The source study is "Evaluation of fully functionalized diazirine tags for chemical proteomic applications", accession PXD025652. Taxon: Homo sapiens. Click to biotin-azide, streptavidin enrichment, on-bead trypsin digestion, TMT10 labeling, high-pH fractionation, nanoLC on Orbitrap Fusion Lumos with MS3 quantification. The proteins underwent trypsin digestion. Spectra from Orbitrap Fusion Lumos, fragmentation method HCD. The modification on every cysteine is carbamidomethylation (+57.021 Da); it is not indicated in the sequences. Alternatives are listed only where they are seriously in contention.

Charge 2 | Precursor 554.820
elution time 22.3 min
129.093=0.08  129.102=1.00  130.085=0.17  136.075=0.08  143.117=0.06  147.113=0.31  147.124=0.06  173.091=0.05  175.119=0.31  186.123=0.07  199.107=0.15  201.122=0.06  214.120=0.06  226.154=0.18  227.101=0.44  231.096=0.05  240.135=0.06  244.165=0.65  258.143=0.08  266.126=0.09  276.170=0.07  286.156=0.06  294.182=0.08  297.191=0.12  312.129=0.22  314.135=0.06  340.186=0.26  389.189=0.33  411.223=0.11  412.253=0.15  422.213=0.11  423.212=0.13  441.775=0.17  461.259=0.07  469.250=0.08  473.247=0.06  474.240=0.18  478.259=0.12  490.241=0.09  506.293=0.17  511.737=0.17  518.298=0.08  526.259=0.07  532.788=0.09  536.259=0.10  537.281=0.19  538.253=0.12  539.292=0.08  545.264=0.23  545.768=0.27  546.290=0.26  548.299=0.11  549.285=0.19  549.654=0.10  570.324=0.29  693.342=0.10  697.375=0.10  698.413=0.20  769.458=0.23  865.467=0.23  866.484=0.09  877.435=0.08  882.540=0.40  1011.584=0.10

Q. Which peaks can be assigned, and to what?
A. 129.102 [y1-H2O] | 130.085 [y1-NH3] | 147.113 [y1] | 199.107 [a2] | 226.154 [y2-H2O] | 227.101 [b2] | 240.135 [internal APA] | 244.165 [y2] | 297.191 [y3-H2O] | 340.186 [b3] | 411.223 [b4] | 412.253 [y4] | 441.775 [y9^2+] | 473.247 [b10-NH3^2+] | 506.293 [y10^2+] | 570.324 [y6] | 697.375 [b7] | 698.413 [y7] | 769.458 [y8] | 865.467 [b9] | 882.540 [y9] | 1011.584 [y10]

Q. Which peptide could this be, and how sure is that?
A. PELAKSAPAPK (prob. 0.99)

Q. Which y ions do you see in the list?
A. y1, y2, y4, y6, y7, y8, y9 and y10.

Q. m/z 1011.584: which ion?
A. The annotation at m/z 1011.584 is y10, which stands for the last 10 residues (ELAKSAPAPK), charge 1+.

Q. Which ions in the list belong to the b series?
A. b2, b3, b4, b7 and b9.

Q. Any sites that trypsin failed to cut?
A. 1 skipped, after K5.